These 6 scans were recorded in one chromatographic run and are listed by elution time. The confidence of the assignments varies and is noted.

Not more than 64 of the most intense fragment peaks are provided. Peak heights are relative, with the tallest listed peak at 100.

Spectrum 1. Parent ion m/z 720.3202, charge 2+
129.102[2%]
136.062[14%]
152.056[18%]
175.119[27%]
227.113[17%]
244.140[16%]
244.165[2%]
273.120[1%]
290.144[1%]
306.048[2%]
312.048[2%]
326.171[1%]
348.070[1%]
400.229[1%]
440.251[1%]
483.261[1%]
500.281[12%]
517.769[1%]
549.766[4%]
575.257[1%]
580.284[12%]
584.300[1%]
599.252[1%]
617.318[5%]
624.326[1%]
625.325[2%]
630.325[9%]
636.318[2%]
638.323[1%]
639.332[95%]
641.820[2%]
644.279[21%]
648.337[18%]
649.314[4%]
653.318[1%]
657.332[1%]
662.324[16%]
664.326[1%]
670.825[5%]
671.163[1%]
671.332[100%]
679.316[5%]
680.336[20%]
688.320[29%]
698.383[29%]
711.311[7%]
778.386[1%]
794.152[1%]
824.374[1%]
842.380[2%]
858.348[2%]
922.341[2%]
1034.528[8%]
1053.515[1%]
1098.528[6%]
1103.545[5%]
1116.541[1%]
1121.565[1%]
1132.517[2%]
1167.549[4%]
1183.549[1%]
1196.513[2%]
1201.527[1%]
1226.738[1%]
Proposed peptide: SRPSM(ox)S(ph)PTPLDR, high, 98%
Assignments:
y1: 175.119
y2: 290.144
y4: 500.281
y6: 698.383
b2: 244.140
b5: 575.257
y2-NH3: 273.120
y4-NH3: 483.261
y5-NH3: 584.300
y10-H3PO4: 1098.528
y10-H3PO4^2: 549.766
b2-NH3: 227.113
b6-H3PO4: 644.279
b8-H3PO4: 842.380
b8-H2O: 922.341
b11-H3PO4: 1167.549
b11-CH4SO: 1201.527
p-H3PO4^2: 671.332
p-CH4SO^2: 688.320
p-H2O^2: 711.311
int. PLD: 326.171

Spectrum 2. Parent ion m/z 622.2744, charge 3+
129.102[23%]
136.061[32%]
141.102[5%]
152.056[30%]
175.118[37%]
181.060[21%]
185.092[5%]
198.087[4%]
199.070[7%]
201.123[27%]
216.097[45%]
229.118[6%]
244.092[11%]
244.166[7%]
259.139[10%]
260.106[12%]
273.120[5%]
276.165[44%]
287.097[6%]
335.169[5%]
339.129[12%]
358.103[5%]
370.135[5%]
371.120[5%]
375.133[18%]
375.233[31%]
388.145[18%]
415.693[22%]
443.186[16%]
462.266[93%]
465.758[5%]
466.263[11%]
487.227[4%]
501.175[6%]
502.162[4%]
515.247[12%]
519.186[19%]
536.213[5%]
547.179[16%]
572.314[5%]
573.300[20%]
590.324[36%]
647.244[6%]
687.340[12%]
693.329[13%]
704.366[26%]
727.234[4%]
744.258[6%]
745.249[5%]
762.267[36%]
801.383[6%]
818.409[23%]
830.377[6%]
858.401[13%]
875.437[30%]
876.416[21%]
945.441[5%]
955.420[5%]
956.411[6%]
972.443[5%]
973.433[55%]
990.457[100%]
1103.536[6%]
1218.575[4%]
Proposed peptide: SQGDMQDLN(deam)GNNQSVTR, fairly high, 95%
Assignments:
y1: 175.118
y2: 276.165
y3: 375.233
y4: 462.266
y5: 590.324
y6: 704.366
y7: 818.409
y8: 875.437
y9: 990.457
y10: 1103.536
y11: 1218.575
b2: 216.097
b3: 273.120
b4: 388.145
b5: 519.186
b6: 647.244
b7: 762.267
y2-NH3: 259.139
y5-H2O: 572.314
y5-NH3: 573.300
y6-NH3: 687.340
y7-NH3: 801.383
y8-NH3: 858.401
y9-H2O: 972.443
y9-NH3: 973.433
b2-H2O: 198.087
b2-NH3: 199.070
b4-H2O: 370.135
b4-NH3: 371.120
b5-H2O: 501.175
b5-NH3: 502.162
b7-H2O: 744.258
b7-NH3: 745.249
int. VT: 201.123
int. DL: 229.118
int. QD: 244.092
int. MQ: 260.106
int. N(deam)GN: 287.097
int. DMQ: 375.133

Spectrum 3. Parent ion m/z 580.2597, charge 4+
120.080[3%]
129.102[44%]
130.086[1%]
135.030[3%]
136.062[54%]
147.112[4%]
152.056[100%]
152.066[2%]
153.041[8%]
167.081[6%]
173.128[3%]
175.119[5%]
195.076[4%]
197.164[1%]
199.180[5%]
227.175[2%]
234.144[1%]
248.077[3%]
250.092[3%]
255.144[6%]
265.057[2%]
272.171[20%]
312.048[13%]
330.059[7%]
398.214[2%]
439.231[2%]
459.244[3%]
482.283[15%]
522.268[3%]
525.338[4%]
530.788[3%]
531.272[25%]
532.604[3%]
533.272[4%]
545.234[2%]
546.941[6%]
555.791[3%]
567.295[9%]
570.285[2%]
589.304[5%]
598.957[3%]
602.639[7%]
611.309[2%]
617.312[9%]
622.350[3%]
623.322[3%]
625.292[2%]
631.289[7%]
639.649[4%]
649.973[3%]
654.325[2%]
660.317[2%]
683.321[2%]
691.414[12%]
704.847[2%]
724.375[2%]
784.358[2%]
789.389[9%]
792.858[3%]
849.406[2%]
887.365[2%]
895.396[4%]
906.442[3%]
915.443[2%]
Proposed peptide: EEPS(ph)PLNLSHHTPDHQGEGR at M+1, very low, 35%
Assignments:
y1: 175.119
y6: 683.321
y8: 895.396
y14^2: 792.858
y15^2: 849.406
y16^3: 598.957
y14-NH3^2: 784.358

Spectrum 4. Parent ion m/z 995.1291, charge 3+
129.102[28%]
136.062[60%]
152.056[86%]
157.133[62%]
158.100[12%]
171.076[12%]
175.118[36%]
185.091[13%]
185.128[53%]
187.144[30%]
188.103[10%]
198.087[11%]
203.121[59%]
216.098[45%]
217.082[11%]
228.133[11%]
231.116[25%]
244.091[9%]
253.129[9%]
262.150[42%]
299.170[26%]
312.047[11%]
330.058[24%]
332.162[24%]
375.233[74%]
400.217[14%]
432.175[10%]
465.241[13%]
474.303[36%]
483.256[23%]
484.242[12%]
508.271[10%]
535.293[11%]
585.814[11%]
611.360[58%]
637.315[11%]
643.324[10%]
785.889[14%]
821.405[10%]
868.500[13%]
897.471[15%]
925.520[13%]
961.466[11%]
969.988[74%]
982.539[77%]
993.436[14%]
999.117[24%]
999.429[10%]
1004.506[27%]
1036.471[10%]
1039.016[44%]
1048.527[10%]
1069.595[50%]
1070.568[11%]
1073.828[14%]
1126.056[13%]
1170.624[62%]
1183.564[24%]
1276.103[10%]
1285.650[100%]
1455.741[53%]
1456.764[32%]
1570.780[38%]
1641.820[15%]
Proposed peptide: ALNTTDSSSS(ph)PSLADGIDTSGGGSIHVISR at M+1, fairly high, 95%
Assignments:
y1: 175.118
y2: 262.150
y3: 375.233
y4: 474.303
y5: 611.360
y8: 868.500
y9: 925.520
y10: 982.539
y11^2: 535.293
y12: 1170.624
y12^2: 585.814
y13: 1285.650
y13^2: 643.324
y15: 1455.741
y16: 1570.780
y16^2: 785.889
y17: 1641.820
y17^2: 821.405
y20^2: 969.988
b2: 185.128
b3: 299.170
b4: 400.217
y20-NH3^2: 961.466
y21-H3PO4^2: 1004.506
b5-H2O: 483.256
b5-NH3: 484.242
a2: 157.133
int. PS: 185.091
int. NT-CO: 188.103
int. NT-H2O: 198.087
int. NT: 216.098
int. TD: 217.082
int. LN: 228.133
int. ADG: 244.091

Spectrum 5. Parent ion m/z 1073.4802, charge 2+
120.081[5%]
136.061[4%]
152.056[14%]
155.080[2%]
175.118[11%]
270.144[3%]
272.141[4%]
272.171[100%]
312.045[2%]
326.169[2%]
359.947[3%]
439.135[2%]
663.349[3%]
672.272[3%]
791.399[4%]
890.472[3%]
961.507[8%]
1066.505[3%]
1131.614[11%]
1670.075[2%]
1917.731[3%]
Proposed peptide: S(ph)LSTN(deam)GENMGLAVQYLDPR, fairly high, 85%
Assignments:
y1: 175.118
y2: 272.171
y5: 663.349
y6: 791.399
y7: 890.472
y8: 961.507
y10: 1131.614
b3-H3PO4: 270.144
int. LDP: 326.169

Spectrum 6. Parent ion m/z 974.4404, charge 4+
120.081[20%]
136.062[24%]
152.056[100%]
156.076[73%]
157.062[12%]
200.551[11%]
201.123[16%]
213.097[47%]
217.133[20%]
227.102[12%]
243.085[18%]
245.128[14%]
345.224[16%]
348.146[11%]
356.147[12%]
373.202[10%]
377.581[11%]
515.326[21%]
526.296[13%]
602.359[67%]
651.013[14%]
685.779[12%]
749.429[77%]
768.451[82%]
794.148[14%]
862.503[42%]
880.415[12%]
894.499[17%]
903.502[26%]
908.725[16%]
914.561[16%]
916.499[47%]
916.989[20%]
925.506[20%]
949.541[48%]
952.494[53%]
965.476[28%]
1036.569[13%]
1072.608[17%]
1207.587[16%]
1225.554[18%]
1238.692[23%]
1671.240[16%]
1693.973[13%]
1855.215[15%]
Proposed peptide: no peptide assigned

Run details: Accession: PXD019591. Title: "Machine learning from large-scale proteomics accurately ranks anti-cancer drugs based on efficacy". The biological source of the sample is Homo sapiens. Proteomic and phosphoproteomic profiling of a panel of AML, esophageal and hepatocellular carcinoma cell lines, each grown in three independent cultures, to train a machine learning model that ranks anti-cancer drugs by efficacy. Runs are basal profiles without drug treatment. Recorded for this sample: material: cancer cell line. The proteins underwent trypsin digestion. The peptide ions were fragmented by HCD; the mass spectrometer was Q Exactive Plus.